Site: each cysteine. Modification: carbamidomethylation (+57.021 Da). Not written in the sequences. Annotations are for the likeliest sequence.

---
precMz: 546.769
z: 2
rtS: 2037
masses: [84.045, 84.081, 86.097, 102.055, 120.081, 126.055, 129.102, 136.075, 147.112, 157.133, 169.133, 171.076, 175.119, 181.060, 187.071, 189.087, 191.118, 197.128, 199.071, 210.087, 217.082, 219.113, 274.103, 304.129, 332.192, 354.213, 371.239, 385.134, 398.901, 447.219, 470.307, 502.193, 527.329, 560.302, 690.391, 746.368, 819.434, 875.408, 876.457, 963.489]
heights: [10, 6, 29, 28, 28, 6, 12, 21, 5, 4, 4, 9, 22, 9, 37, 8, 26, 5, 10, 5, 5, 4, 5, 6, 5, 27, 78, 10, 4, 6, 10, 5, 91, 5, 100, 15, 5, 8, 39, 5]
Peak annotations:
ion	m/z
y6	690.391
y5	527.329
y3	371.239
y8	876.457
internal GE	187.071
a1	102.055
y3-NH3	354.213
y1	175.119
immonium Y	136.075
y4	470.307
immonium E-H2O	84.045
b4-H2O	385.134
b2-H2O	199.071
a2	189.087
b3	274.103
y7	819.434
y9	963.489
internal VP	197.128
b2	217.082
internal VP-CO	169.133
Assignment: ESGEYGVPVR, 0.99
Modifications: none; Formula: C47H73N13O17; Explained intensity: 72%; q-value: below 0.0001; Precursor neutral mass: 1091.523 Da; Stretches of unproven order: P8-V9
Probably mixed in: AFEGELDANK/2 at m/z 547.26, with y1 147.112, b2 219.113, y3 332.192, y4 447.219, y5 560.302, y7 746.368, y8 875.408

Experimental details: Organism of origin: Schistosoma mansoni. Conditions of this sample: material: esophageal fragment of adult worm; time: adult, 45 days after mouse infection. Protein cleavage by trypsin. Mass spectrometer used: Q Exactive HF.